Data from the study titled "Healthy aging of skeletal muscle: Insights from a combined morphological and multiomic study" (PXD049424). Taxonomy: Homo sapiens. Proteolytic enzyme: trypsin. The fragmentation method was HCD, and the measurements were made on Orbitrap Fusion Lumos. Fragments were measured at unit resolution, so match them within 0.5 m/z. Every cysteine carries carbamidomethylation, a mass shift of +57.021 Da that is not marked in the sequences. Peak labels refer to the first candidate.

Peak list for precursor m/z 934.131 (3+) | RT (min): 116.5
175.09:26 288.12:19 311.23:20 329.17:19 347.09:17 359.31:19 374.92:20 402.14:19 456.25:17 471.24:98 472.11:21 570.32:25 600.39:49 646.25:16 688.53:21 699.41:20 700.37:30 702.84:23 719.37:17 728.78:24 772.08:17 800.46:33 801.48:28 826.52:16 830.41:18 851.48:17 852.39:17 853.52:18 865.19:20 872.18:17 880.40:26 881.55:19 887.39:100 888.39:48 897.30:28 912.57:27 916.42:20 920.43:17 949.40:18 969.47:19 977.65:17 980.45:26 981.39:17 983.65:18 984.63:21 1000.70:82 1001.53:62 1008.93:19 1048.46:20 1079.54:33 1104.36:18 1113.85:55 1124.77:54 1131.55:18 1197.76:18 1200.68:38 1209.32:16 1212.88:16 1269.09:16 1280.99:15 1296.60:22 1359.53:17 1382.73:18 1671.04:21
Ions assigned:
- y1, 175.09
- y4, 471.24
- y5, 600.39
- y6, 699.41
- y7, 800.46
- y8, 887.39
- y9, 1000.70
- y10, 1113.85
- y11, 1200.68
- b8, 897.30
- b12, 1359.53
- b8-NH3, 880.40
- b10-H2O, 1079.54
- a3, 347.09
- y4 isotope, 472.11
- b8-NH3 isotope, 881.55
- y8 isotope, 888.39
- y9 isotope, 1001.53
Assignment: VFQSSANYAEN[Deamidated]FIQSIISTVEPAQR - 45% or VFQSSAN[Deamidated]YAENFIQSIISTVEPAQR - 30% or VFQSSANYAENFIQ[Deamidated]SIISTVEPAQR - 5% or VFQ[Deamidated]SSANYAENFIQSIISTVEPAQR - 5%
Species: Homo sapiens; Precursor neutral mass: 2799.371 Da